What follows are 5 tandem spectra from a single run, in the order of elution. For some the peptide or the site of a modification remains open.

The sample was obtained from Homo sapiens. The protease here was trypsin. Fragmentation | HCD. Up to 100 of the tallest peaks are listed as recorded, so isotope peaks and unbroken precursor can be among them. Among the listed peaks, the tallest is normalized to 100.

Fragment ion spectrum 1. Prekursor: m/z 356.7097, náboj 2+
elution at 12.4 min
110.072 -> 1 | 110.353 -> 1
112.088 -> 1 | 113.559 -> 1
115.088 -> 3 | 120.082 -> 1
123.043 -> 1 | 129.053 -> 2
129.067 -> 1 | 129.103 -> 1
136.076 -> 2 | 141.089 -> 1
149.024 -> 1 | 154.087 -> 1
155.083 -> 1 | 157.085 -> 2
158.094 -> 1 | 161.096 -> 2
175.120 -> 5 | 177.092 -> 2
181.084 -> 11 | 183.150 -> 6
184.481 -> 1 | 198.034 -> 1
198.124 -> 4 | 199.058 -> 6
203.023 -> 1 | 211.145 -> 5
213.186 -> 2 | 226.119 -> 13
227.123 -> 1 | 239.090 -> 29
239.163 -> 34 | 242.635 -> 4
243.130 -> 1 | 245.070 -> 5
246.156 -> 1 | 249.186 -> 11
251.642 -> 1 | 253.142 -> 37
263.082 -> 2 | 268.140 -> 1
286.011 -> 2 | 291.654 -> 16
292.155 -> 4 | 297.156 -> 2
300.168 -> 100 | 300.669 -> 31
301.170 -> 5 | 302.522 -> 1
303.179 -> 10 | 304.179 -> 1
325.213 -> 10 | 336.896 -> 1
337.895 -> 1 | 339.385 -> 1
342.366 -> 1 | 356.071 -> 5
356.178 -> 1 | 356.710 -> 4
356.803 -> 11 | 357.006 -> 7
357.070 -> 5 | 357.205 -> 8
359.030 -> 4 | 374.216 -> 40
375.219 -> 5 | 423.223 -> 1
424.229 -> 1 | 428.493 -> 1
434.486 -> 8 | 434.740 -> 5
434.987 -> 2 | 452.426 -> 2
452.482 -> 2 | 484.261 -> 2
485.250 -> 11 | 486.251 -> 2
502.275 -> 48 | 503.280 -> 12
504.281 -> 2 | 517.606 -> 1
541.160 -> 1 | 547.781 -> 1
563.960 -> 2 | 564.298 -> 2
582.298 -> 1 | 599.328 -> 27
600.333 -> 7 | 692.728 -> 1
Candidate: LPQAGAR (very strong, 98%)
Precursor neutral mass: 711.405 Da
Peaks accounted for: 175.12 -> y1+, 246.16 -> y2+, 303.18 -> y3+, 374.22 -> y4+, 502.28 -> y5+, 251.64 -> y5++, 599.33 -> y6+, 300.17 -> y6++, 211.15 -> b2+, 158.09 -> y1-NH3+, 485.25 -> y5-NH3+, 243.13 -> y5-NH3++, 582.30 -> y6-NH3+, 291.65 -> y6-NH3++, 183.15 -> a2+, 356.71 -> parent++, 129.07 -> AG internal, 198.12 -> PQ-CO internal, 226.12 -> PQ internal, 297.16 -> PQA internal, 112.09 -> imm. R-NH3, 227.12 -> PQ internal M+1, 292.16 -> y6-NH3++ M+1, 300.67 -> y6++ M+1, 301.17 -> y6++ M+2, 304.18 -> y3+ M+1, 375.22 -> y4+ M+1, 486.25 -> y5-NH3+ M+1, 503.28 -> y5+ M+1, 504.28 -> y5+ M+2, 600.33 -> y6+ M+1

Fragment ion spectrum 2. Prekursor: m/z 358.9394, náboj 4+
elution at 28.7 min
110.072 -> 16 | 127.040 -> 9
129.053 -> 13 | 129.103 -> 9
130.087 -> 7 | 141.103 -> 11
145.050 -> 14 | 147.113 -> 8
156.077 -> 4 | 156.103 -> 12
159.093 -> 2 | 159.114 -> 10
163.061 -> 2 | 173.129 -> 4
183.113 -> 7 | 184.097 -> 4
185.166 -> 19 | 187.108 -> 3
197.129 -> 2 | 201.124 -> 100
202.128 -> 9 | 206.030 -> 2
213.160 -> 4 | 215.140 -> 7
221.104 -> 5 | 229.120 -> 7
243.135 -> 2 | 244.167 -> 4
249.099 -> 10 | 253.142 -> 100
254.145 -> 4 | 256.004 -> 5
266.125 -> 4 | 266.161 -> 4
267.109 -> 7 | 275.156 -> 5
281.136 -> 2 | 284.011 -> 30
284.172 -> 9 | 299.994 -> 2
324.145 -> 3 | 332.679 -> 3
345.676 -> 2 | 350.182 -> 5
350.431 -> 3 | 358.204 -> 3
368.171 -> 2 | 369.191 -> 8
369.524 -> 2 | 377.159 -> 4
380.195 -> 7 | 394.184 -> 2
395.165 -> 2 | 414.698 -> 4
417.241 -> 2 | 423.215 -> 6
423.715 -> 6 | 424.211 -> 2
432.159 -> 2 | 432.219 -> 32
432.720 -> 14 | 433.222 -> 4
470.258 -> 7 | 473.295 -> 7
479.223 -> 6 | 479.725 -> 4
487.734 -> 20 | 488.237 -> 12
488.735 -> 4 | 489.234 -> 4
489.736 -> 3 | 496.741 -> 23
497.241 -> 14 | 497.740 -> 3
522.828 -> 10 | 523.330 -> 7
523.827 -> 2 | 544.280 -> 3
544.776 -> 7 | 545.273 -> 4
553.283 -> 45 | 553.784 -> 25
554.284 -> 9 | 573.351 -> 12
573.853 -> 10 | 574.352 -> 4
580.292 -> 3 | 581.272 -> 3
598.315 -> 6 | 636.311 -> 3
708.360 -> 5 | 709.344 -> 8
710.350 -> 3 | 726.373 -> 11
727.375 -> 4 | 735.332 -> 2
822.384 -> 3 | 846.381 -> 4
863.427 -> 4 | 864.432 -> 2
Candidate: N(+0.98)IVLEHQQWHK (very strong, 99%)
Precursor neutral mass: 1431.728 Da
Peaks accounted for: 147.11 -> y1+, 284.17 -> y2+, 470.26 -> y3+, 598.32 -> y4+, 726.37 -> y5+, 863.43 -> y6+, 432.22 -> y6++, 496.74 -> y7++, 553.28 -> y8++, 369.19 -> y8+++, 229.12 -> b2+, 129.10 -> y1-H2O+, 130.09 -> y1-NH3+, 266.16 -> y2-H2O+, 709.34 -> y5-NH3+, 487.73 -> y7-H2O++, 544.28 -> y8-H2O++, 544.78 -> y8-NH3++, 345.68 -> b6-NH3++, 201.12 -> a2+, 185.17 -> IV-CO internal, 213.16 -> IV internal, 215.14 -> LE-CO internal, 243.14 -> LE internal, 249.10 -> EH-H2O internal, 266.13 -> HQ internal, 267.11 -> EH internal, 324.15 -> WH internal, 380.20 -> LEH internal, 394.18 -> HQQ internal, 110.07 -> imm. H, 159.09 -> imm. W, 202.13 -> a2+ M+1, 369.52 -> y8+++ M+1, 432.72 -> y6++ M+1, 433.22 -> y6++ M+2, 488.24 -> y7-H2O++ M+1, 488.74 -> y7-H2O++ M+2, 489.23 -> y7-H2O++ M+3, 497.24 -> y7++ M+1, 497.74 -> y7++ M+2, 545.27 -> y8-NH3++ M+1, 553.78 -> y8++ M+1, 554.28 -> y8++ M+2, 710.35 -> y5-NH3+ M+1, 727.38 -> y5+ M+1, 864.43 -> y6+ M+1

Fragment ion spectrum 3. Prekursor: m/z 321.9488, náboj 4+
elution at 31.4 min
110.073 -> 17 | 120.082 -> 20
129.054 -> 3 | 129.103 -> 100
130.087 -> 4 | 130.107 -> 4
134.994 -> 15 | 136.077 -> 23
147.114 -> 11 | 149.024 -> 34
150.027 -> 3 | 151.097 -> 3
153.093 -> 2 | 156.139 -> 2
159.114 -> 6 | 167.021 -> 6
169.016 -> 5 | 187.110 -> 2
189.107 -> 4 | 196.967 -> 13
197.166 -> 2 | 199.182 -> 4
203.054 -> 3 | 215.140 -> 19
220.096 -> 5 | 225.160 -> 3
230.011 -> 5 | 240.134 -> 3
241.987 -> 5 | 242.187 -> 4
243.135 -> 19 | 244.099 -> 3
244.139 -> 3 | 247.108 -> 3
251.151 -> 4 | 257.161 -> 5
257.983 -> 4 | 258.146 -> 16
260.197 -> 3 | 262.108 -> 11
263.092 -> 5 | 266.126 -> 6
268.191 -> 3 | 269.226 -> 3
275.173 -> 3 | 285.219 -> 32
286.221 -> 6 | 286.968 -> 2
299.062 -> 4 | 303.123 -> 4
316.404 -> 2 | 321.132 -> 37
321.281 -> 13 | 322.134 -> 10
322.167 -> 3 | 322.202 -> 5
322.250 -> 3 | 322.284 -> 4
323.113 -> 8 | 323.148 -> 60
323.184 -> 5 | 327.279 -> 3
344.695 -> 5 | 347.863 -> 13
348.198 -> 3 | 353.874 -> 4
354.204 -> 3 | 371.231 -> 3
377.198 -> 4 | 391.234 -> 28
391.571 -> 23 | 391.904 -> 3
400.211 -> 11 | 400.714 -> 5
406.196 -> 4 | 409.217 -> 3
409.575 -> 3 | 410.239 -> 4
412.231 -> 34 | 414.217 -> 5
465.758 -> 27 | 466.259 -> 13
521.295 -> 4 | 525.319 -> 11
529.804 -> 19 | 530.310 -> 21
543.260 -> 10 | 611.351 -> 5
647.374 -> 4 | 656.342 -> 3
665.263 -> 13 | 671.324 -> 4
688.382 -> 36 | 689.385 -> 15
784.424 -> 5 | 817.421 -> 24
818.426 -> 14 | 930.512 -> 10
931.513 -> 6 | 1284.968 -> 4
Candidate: LLKLEYLHQK (very strong, 99%)
Precursor neutral mass: 1283.766 Da
Peaks accounted for: 147.11 -> y1+, 275.17 -> y2+, 412.23 -> y3+, 525.32 -> y4+, 688.38 -> y5+, 344.70 -> y5++, 817.42 -> y6+, 409.22 -> y6++, 930.51 -> y7+, 465.76 -> y7++, 529.80 -> y8++, 391.23 -> y9+++, 129.10 -> y1-H2O+, 130.09 -> y1-NH3+, 257.16 -> y2-H2O+, 258.15 -> y2-NH3+, 400.21 -> y6-H2O++, 521.30 -> y8-NH3++, 199.18 -> a2+, 327.28 -> a3+, 371.23 -> KLE internal, 406.20 -> LEY internal, 414.22 -> YLH internal, 543.26 -> EYLH internal, 110.07 -> imm. H, 136.08 -> imm. Y, 130.11 -> y1-H2O+ M+1, 391.57 -> y9+++ M+1, 391.90 -> y9+++ M+2, 400.71 -> y6-H2O++ M+1, 466.26 -> y7++ M+1, 530.31 -> y8++ M+1, 689.39 -> y5+ M+1, 818.43 -> y6+ M+1, 931.51 -> y7+ M+1

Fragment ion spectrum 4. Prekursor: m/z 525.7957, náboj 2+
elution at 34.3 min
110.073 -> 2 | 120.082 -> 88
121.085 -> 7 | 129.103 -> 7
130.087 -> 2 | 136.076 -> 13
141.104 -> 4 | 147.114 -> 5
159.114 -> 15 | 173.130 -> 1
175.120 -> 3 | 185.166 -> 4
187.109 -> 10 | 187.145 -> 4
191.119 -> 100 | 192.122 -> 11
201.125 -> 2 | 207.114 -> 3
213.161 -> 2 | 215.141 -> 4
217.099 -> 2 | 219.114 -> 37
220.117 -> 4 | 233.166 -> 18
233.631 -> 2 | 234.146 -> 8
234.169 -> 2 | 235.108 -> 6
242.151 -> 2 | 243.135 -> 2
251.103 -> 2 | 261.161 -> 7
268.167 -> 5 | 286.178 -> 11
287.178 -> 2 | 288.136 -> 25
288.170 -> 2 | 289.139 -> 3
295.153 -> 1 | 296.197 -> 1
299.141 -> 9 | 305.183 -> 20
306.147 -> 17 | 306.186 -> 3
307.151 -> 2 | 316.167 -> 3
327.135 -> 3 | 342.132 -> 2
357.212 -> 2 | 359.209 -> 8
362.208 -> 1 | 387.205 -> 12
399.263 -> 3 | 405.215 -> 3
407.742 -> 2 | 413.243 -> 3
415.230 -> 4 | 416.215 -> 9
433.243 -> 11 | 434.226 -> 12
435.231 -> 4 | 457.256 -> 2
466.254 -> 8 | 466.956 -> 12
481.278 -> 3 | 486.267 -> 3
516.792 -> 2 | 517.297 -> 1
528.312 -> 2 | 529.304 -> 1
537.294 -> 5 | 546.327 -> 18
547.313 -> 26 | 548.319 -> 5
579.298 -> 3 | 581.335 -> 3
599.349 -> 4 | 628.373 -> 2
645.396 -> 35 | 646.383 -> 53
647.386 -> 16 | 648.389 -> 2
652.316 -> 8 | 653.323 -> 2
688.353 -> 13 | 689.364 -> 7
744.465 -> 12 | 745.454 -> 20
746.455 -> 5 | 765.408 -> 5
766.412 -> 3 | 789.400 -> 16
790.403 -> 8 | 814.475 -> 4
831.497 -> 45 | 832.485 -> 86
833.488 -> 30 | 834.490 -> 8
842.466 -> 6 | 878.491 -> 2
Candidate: AFSVVIQ(+0.98)ASK (very strong, 98%)
Precursor neutral mass: 1049.577 Da
Peaks accounted for: 147.11 -> y1+, 234.15 -> y2+, 305.18 -> y3+, 434.23 -> y4+, 547.31 -> y5+, 646.38 -> y6+, 745.45 -> y7+, 832.49 -> y8+, 219.11 -> b2+, 306.15 -> b3+, 405.22 -> b4+, 129.10 -> y1-H2O+, 130.09 -> y1-NH3+, 287.18 -> y3-H2O+, 416.22 -> y4-H2O+, 529.30 -> y5-H2O+, 628.37 -> y6-H2O+, 814.48 -> y8-H2O+, 407.74 -> y8-H2O++, 481.28 -> y9-H2O++, 288.14 -> b3-H2O+, 387.21 -> b4-H2O+, 486.27 -> b5-H2O+, 191.12 -> a2+, 516.79 -> parent-H2O++, 159.11 -> SV-CO internal, 185.17 -> VI-CO internal, 187.11 -> SV internal, 207.11 -> FS-CO internal, 213.16 -> VI internal, 215.14 -> IQ(+0.98)-CO internal, 217.10 -> FS-H2O internal, 235.11 -> FS internal, 243.14 -> IQ(+0.98) internal, 268.17 -> SVV-H2O internal, 286.18 -> SVV internal, 399.26 -> SVVI internal, 413.24 -> VIQ(+0.98)A internal, 120.08 -> imm. F, 121.09 -> imm. F M+1, 192.12 -> a2+ M+1, 220.12 -> b2+ M+1, 289.14 -> b3-H2O+ M+1, 306.19 -> y3+ M+1, 307.15 -> b3+ M+1, 435.23 -> y4+ M+1, 517.30 -> parent-H2O++ M+1, 548.32 -> y5+ M+1, 647.39 -> y6+ M+1, 648.39 -> y6+ M+2, 746.46 -> y7+ M+1, 833.49 -> y8+ M+1, 834.49 -> y8+ M+2

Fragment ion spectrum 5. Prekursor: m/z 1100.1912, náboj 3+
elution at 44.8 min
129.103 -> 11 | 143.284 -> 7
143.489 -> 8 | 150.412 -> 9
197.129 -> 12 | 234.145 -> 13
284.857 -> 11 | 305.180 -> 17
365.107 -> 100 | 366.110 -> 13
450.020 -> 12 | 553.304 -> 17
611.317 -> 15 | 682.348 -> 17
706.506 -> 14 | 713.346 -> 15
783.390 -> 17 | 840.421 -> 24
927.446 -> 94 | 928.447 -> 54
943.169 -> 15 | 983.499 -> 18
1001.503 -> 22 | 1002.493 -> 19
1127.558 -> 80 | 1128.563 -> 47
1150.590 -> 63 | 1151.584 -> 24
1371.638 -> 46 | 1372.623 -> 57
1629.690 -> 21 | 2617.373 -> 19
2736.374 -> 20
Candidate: EDKPLSLSMPVITEEEEN(+0.98)ESLSGTEFTASK (moderate, 65%); else EDKPLSLSMPVITEEEENESLSGTEFTASK selected as M+1 (very weak, 20%)
Deamidation and a 13C precursor both add about 1 Da.
Precursor neutral mass: 3297.552 Da
Peaks accounted for (first sequence): 234.15 -> y2+, 305.18 -> y3+, 553.30 -> y5+, 682.35 -> y6+, 783.39 -> y7+, 840.42 -> y8+, 927.45 -> y9+, 1127.56 -> y11+, 1371.64 -> y13+, 1629.69 -> y15+, 1001.50 -> b9+, 129.10 -> y1-H2O+, 983.50 -> b9-H2O+, 197.13 -> PV internal, 928.45 -> y9+ M+1, 1128.56 -> y11+ M+1